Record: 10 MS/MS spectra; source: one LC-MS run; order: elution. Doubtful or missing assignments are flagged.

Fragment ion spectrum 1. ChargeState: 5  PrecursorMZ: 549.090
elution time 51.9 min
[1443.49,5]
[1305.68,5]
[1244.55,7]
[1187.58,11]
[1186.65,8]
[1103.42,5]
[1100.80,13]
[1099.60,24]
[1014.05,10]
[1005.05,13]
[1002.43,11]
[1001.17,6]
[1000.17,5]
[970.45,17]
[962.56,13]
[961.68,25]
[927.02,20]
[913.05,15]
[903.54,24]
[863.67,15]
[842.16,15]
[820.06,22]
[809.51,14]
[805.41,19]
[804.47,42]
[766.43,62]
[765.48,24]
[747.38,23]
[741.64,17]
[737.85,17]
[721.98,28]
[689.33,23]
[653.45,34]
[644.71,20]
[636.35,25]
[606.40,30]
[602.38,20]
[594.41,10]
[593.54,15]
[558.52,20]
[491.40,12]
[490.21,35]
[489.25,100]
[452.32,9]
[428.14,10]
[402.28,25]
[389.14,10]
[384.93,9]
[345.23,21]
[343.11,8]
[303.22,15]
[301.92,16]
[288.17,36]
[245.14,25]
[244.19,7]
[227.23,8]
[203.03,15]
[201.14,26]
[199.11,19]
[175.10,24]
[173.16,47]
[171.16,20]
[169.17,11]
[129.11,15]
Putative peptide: ISN[+0.9840]GEGVERVFQTHSPVVDSISVKR
Confidence: 80%
Alternative assignments: ISNGEGVERVFQ[+0.9840]THSPVVDSISVKR [10%]
Labelled peaks (top candidate):
| m/z | ion |
|---|---|
| 173.16 | a(2) |
| 175.10 | y(1) |
| 201.14 | b(2) |
| 245.14 | y(4)^2+ |
| 288.17 | a(3) |
| 301.92 | y(5)^2+ |
| 303.22 | y(2) |
| 345.23 | y(6)^2+ or a(4) |
| 402.28 | y(3) |
| 452.32 | y(8)^2+ |
| 489.25 | y(4) |
| 490.21 | y(4) iso1 |
| 602.38 | y(5) |
| 653.45 | y(12)-18^2+ |
| 689.33 | y(6) |
| 804.47 | y(7) |
| 805.41 | y(7) iso1 |
| 809.51 | y(22)^3+ |
| 903.54 | y(8) |
| 1099.60 | y(10) |
| 1100.80 | y(10) iso1 |
| 1186.65 | y(11) |

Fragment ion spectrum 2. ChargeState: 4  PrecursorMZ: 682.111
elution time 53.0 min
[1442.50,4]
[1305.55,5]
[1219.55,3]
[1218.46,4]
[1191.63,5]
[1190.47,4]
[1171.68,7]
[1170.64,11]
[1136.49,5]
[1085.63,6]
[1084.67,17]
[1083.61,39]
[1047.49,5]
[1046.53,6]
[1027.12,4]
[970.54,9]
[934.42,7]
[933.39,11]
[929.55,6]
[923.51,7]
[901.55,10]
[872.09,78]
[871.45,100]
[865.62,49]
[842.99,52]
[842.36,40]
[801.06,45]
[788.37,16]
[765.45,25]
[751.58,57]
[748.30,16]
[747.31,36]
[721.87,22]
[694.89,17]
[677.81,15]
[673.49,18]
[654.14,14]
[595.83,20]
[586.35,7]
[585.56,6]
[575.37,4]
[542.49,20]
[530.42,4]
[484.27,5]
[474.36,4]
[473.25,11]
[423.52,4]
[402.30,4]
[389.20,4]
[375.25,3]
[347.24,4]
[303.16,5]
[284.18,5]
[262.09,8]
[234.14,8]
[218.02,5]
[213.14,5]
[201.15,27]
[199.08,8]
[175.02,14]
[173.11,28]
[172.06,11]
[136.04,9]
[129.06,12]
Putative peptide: ISNGEGVERVFQ[+0.9840]THSPVVDSIAVKR
Confidence: 45%
Alternative assignments: ISN[+0.9840]GEGVERVFQTHSPVVDSIAVKR [35%]; ISNGEGVER[+0.9840]VFQTHSPVVDSIAVKR [15%]
Labelled peaks (top candidate):
| m/z | ion |
|---|---|
| 173.11 | a(2) |
| 175.02 | y(1) |
| 201.15 | b(2) |
| 303.16 | y(2) |
| 402.30 | y(3) |
| 473.25 | y(4) |
| 474.36 | y(4) iso1 |
| 484.27 | b(5)-17 |
| 542.49 | y(10)^2+ or b(15)-18^3+ |
| 586.35 | y(5) |
| 654.14 | y(12)^2+ |
| 673.49 | y(6) |
| 677.81 | prec-18^4+ |
| 751.58 | b(21)^3+ |
| 788.37 | y(7) |
| 842.99 | y(15)^2+ |
| 865.62 | y(24)-18^3+ |
| 871.45 | y(24)^3+ |
| 970.54 | y(17)^2+ |
| 1027.12 | b(19)^2+ |
| 1083.61 | y(10) |
| 1170.64 | y(11) |
| 1171.68 | y(11) iso1 |

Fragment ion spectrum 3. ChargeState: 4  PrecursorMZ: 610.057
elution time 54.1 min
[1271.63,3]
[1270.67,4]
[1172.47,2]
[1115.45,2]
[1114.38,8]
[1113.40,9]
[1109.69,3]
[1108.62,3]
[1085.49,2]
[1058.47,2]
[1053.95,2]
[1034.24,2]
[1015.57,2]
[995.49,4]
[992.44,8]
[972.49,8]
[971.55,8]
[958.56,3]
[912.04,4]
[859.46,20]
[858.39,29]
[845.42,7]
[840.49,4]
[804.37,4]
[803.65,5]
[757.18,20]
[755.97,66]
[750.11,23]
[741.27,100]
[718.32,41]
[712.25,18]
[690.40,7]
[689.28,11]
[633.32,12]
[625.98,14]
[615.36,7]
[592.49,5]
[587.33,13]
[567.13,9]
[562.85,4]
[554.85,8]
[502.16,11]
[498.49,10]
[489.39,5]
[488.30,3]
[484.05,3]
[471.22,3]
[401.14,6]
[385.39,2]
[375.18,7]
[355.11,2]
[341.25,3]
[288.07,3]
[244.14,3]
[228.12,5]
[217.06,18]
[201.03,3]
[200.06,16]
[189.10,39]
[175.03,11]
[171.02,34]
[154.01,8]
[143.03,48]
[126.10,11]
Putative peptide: SEN[+0.9840]GYRTYTQQHLNELTLLR
Confidence: 85%
Alternative assignments: other [15%]
Modified residues: deamidation on N3
Monoisotopic mass: 2436.2034 Da
Intensity explained: 36%
Backbone bonds with an ion: 9 of 19
Labelled peaks:
| m/z | ion |
|---|---|
| 175.03 | y(1) |
| 189.10 | a(2) |
| 217.06 | b(2) |
| 288.07 | y(2) |
| 401.14 | y(3) |
| 502.16 | y(4) |
| 554.85 | y(9)^2+ |
| 615.36 | y(5) |
| 741.27 | y(18)^3+ |
| 840.49 | y(7)-18 |
| 858.39 | y(7) |
| 859.46 | y(7) iso1 |
| 912.04 | b(15)^2+ |
| 971.55 | y(8) |
| 1108.62 | y(9) |

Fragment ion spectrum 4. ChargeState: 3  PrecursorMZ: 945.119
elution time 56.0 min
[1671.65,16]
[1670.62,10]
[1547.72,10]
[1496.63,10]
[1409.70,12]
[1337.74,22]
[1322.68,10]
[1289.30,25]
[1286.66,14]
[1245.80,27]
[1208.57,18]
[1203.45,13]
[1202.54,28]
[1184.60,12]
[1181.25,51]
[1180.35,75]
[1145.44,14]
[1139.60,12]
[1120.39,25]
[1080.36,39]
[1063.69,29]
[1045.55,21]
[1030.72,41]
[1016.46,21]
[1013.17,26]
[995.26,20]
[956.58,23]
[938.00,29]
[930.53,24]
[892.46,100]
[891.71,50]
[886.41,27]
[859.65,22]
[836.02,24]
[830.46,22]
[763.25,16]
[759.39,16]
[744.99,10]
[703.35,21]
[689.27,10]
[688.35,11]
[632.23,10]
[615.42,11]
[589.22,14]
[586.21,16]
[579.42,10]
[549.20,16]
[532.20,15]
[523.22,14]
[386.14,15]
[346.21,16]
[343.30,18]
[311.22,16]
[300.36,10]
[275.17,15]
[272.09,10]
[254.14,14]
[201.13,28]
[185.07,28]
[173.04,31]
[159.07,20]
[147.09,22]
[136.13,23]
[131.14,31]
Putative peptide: [+43.0058]-IKSMFLQMGTTAGPPGEAGGGAGMAEAPR
Confidence: 60%
Alternative assignments: other [40%]
Labelled peaks:
| m/z | ion |
|---|---|
| 254.14 | y(2)-18 |
| 272.09 | y(2) |
| 343.30 | y(3) |
| 744.99 | b(14)-18^2+ |
| 763.25 | b(6) |
| 859.65 | y(9) |
| 886.41 | b(17)-18^2+ |
| 891.71 | b(7) |
| 1016.46 | b(21)^2+ |
| 1080.36 | b(23)^2+ |
| 1180.35 | b(10) |
| 1181.25 | b(10) iso1 |
| 1409.70 | b(13) |

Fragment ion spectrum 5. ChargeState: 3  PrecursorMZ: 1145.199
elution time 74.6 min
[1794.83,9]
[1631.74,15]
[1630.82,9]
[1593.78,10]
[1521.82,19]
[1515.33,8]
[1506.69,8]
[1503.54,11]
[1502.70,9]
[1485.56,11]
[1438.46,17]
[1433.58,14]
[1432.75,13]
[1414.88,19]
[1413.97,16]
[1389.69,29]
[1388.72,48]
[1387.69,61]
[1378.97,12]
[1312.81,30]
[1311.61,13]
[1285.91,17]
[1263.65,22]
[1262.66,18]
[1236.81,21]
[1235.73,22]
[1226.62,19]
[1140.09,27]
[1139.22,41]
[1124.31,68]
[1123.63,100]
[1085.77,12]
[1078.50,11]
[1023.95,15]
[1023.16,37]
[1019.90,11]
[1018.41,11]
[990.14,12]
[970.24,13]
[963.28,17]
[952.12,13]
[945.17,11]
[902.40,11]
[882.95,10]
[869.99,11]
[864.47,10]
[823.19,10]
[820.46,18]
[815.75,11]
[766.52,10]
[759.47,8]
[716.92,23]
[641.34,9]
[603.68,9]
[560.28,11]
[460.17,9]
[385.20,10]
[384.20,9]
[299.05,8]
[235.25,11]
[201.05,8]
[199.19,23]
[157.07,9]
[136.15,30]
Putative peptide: RYPEVNASIDGDDVVYHNYFDVSM[+15.9949]AVSTPR selected as M+1
Confidence: 80%
Alternative assignments: other [20%]
Labelled peaks:
| m/z | ion |
|---|---|
| 136.15 | immonium Y |
| 157.07 | y(1)-18 |
| 460.17 | y(4) |
| 716.92 | b(13)^2+ |
| 759.47 | b(6) |
| 766.52 | b(14)^2+ |
| 815.75 | b(15)^2+ |
| 820.46 | y(14)^2+ |
| 864.47 | y(8) |
| 902.40 | y(15)^2+ |
| 963.28 | y(26)^3+ or y(9) |
| 1023.16 | b(18)^2+ |
| 1078.50 | y(10) |
| 1139.22 | prec-18^3+ |
| 1226.62 | b(21)-18^2+ |
| 1235.73 | b(21)^2+ |
| 1432.75 | b(13) |
| 1433.58 | b(13) iso1 |
| 1502.70 | y(13) |
| 1521.82 | b(27)-18^2+ |
| 1630.82 | b(15) |

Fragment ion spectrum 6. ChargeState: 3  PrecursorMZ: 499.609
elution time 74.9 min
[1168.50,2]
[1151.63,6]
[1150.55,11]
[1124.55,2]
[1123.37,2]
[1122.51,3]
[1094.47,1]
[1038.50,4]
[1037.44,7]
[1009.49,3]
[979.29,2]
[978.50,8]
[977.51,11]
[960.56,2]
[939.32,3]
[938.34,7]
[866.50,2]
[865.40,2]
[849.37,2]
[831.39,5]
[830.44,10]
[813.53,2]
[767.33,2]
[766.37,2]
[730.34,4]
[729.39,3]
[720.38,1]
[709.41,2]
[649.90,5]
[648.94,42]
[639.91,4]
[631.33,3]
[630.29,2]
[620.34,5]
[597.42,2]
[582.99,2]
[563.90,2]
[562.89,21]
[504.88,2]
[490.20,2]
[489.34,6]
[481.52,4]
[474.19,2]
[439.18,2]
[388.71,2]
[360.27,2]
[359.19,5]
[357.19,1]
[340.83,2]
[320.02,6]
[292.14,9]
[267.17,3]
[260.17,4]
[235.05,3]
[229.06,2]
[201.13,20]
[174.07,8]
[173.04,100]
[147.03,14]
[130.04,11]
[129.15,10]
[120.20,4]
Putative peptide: SLGN[+0.9840]FFTVRDVLK
Confidence: 90%
Modified residues: deamidation on N4
Monoisotopic mass: 1495.8035 Da
Intensity explained: 65%
Backbone bonds with an ion: 11 of 12
Labelled peaks:
| m/z | ion |
|---|---|
| 130.04 | y(1)-17 |
| 147.03 | y(1) |
| 173.04 | a(2) |
| 201.13 | b(2) |
| 260.17 | y(2) |
| 359.19 | y(3) |
| 474.19 | y(4) |
| 489.34 | y(8)^2+ |
| 562.89 | y(9)^2+ |
| 620.34 | y(10)^2+ |
| 630.29 | y(5) |
| 639.91 | y(11)-18^2+ |
| 648.94 | y(11)^2+ |
| 729.39 | y(6) |
| 830.44 | y(7) |
| 831.39 | y(7) iso1 |
| 977.51 | y(8) |
| 978.50 | y(8) iso1 |
| 1124.55 | y(9) |

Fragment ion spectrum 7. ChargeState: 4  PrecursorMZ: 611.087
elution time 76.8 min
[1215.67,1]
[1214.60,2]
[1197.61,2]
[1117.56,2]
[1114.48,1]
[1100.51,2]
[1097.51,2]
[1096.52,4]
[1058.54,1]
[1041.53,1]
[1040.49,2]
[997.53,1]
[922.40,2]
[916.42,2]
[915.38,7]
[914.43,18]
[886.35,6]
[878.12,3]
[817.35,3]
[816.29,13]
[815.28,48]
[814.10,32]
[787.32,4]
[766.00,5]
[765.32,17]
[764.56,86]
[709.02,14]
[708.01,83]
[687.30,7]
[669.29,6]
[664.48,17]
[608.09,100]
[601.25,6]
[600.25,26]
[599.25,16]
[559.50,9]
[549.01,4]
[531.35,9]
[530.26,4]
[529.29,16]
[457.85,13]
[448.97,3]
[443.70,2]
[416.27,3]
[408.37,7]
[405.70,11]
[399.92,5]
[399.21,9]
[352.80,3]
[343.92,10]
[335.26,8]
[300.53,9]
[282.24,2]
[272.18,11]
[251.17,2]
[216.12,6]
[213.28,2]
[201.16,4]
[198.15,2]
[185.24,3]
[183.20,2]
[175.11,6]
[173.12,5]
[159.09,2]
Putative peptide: RN[+0.9840]SGLASQVISLPPFQVDLSRR
Confidence: 75%
Alternative assignments: RN[+0.9840]SGLASQVISIPPFQVDLSRR [20%]
Labelled peaks (top candidate):
| m/z | ion |
|---|---|
| 175.11 | y(1) |
| 272.18 | b(2) |
| 300.53 | b(6)^2+ |
| 335.26 | b(7)-18^2+ |
| 399.21 | b(4)-17 or b(8)-18^2+ |
| 408.37 | b(8)^2+ |
| 416.27 | b(4) |
| 457.85 | b(9)^2+ |
| 529.29 | b(5) |
| 530.26 | b(5) iso1 |
| 531.35 | y(4) |
| 559.50 | y(9)^2+ |
| 600.25 | b(6) |
| 601.25 | b(6) iso1 |
| 608.09 | y(10)^2+ |
| 664.48 | y(11)^2+ |
| 669.29 | b(7)-18 |
| 687.30 | b(7) |
| 708.01 | y(12)^2+ |
| 764.56 | y(13)^2+ |
| 787.32 | a(8) |
| 814.10 | y(14)^2+ |
| 815.28 | b(8) |
| 816.29 | b(8) iso1 |
| 878.12 | y(15)^2+ |
| 914.43 | b(9) |
| 915.38 | b(9) iso1 |
| 1096.52 | b(11)-18 |
| 1114.48 | b(11) |
| 1117.56 | y(9) |
| 1214.60 | y(10) |
| 1215.67 | y(10) iso1 |

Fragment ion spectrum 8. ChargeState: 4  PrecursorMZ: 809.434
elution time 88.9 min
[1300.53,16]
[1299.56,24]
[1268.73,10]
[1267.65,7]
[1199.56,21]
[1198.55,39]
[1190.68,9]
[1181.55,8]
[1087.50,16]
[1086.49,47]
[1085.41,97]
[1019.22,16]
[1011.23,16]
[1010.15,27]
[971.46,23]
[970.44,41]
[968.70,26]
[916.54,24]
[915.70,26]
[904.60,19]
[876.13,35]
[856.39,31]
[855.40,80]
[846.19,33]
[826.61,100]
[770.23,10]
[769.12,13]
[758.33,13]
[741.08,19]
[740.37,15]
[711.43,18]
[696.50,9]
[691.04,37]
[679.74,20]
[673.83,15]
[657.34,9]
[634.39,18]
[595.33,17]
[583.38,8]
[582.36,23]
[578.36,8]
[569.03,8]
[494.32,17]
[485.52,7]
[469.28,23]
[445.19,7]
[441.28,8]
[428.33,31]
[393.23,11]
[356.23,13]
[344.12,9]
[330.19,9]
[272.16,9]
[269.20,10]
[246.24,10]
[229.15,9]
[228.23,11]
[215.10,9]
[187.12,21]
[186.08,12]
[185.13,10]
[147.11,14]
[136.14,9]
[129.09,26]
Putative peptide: no confident match

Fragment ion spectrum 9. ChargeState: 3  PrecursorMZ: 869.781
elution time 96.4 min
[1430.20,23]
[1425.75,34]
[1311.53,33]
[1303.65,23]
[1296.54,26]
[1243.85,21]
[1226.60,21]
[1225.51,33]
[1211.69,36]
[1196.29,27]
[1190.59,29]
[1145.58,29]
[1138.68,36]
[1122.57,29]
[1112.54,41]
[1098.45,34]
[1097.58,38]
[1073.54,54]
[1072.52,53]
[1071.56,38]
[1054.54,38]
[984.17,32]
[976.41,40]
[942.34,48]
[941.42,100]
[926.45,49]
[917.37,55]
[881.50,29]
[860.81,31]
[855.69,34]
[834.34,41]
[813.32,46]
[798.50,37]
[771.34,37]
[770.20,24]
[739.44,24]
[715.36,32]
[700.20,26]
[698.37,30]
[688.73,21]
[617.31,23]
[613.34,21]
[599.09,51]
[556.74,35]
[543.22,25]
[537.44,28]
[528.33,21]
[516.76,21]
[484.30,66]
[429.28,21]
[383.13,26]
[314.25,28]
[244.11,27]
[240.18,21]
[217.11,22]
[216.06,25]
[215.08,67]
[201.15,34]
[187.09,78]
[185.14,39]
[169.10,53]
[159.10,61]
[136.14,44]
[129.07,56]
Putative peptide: TDRIQALAGWIAEQIGADVN[+0.9840]HATR
Confidence: 95%
Modified residues: deamidation on N20
Monoisotopic mass: 2606.3201 Da
Intensity explained: 39%
Backbone bonds with an ion: 14 of 23
Labelled peaks:
| m/z | ion |
|---|---|
| 159.10 | immonium W |
| 187.09 | b(3)^2+ |
| 244.11 | b(4)^2+ |
| 484.30 | y(4) |
| 556.74 | b(10)^2+ |
| 613.34 | b(11)^2+ |
| 698.37 | y(6) |
| 739.44 | y(14)-18^2+ |
| 798.50 | b(7) |
| 813.32 | y(7) |
| 834.34 | b(15)^2+ |
| 926.45 | b(9) |
| 941.42 | y(9) |
| 942.34 | y(9) iso1 |
| 1054.54 | y(10) |
| 1112.54 | b(10) |
| 1196.29 | y(22)^2+ |
| 1225.51 | b(11) |
| 1226.60 | b(11) iso1 |
| 1296.54 | b(12) |
| 1311.53 | y(12) |
| 1425.75 | b(13) |

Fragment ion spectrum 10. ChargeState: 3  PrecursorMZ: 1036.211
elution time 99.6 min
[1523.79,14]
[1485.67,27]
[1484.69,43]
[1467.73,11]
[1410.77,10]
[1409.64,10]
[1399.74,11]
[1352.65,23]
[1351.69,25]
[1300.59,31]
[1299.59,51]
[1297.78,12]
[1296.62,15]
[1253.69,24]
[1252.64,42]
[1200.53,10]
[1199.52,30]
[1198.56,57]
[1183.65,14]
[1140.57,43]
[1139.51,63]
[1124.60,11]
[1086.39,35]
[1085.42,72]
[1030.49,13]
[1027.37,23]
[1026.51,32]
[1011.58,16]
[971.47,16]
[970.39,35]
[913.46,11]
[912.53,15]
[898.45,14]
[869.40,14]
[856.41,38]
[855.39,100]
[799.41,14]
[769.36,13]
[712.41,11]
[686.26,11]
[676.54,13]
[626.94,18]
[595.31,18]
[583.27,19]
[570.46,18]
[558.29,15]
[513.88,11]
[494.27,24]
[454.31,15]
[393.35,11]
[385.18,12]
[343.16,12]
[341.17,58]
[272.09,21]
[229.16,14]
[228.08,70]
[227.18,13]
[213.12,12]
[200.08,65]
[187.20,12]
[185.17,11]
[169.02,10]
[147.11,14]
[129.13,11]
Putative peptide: unassigned

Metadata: Cleaved with trypsin. Instrument: Orbitrap Fusion (fragmentation by HCD). Expect fragment mass errors of up to 0.5 m/z.